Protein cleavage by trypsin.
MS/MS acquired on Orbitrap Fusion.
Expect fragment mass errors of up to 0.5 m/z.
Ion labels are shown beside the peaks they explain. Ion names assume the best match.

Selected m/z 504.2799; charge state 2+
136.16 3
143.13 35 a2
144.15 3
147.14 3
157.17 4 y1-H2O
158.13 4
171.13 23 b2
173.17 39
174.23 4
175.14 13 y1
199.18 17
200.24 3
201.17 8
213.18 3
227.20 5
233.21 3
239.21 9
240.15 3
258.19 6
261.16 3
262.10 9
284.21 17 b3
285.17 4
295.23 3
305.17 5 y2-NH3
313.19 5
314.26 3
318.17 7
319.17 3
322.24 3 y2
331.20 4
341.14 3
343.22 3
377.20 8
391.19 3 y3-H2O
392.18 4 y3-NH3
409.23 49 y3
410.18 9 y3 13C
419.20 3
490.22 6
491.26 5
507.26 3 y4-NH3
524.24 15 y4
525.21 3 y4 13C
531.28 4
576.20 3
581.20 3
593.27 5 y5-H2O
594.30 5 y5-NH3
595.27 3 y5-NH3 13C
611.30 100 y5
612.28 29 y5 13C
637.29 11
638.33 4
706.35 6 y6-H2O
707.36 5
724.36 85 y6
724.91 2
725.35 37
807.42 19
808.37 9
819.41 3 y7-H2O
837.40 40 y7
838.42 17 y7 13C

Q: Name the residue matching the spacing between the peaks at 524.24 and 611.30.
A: The separation is 87.06, consistent with serine (S) at residue mass 87.03.

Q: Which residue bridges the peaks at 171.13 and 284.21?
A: The gap is 113.08, which matches leucine or isoleucine (L/I), residue mass 113.08.

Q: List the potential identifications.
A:
* GLLLSDSFR (secure)